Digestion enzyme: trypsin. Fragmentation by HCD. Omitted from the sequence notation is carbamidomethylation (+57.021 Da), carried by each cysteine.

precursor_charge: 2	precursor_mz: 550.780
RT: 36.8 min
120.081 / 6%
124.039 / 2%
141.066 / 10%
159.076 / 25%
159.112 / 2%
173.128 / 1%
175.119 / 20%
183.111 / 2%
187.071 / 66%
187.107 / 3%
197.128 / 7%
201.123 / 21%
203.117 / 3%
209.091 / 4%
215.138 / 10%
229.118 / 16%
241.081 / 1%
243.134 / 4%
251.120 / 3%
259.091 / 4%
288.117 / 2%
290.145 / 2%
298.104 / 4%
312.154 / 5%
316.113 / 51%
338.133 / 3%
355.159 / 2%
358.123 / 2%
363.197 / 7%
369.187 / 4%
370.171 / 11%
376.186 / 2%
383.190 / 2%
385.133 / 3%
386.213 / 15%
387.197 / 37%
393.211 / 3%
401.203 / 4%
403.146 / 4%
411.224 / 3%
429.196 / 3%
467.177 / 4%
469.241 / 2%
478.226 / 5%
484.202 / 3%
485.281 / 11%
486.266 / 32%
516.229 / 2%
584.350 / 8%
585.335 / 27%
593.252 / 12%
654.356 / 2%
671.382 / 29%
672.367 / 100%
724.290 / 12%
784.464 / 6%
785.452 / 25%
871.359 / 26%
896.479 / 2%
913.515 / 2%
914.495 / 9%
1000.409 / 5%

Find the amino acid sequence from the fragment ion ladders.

The precursor, m/z 550.780 with charge state 2+, has neutral mass 1099.545 Da.

The y ions, taken from the C-terminus, build up from water plus a proton (19.018):
y1 175.119: +156.101 = R
y2 290.145: +115.026 = maybe D
y3 387.197: +97.052 = P
y4 486.266: +99.069 = V
y5 585.335: +99.069 = V
y6 672.367: +87.032 = S
y7 785.452: +113.085 = L/I
y8 914.495: +129.043 = E
MH+ - last y ion: 186.06 = a gap (could be A + D, or E + G, in either order)

b series (read from the N-terminus; start 1.007, a proton):
b? 187.071: +186.064 = a gap (could be W, or A + D, or E + G, in either order)
b? 316.113: +129.042 = E
b? 429.196: +113.083 = L/I
b? 516.229: +87.033 = S

So far the sequence reads <gap 186.064>ELSVVP<gap 115.026>R, with masses in place of the unread parts. L = Leu or Ile.

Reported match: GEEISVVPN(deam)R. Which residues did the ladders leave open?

186.064: GE, 186.064 by calculation
115.026: N(deam), 115.027 by calculation
The peptide's calculated mass is 1099.551 Da.

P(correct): 99%
Identified fragments:
  159.076 a2
  159.112 int(SV-CO)
  173.128 int(IS-CO)
  175.119 y1
  183.111 int(IS-H2O)
  187.071 b2
  187.107 int(SV)
  197.128 int(VP)
  201.123 int(IS)
  215.138 int(EI-CO)
  241.081 int(EE-H2O)
  243.134 int(EI)
  259.091 int(EE)
  288.117 a3
  290.145 y2
  298.104 b3-H2O
  312.154 int(VPN(deam))
  316.113 b3
  369.187 y3-H2O
  370.171 y3-NH3
  387.197 y3
  401.203 a4
  411.224 int(VVPN(deam))
  429.196 b4
  469.241 y4-NH3
  486.266 y4
  516.229 b5
  585.335 y5
  654.356 y6-H2O
  672.367 y6
  785.452 y7
  896.479 y8-H2O
  914.495 y8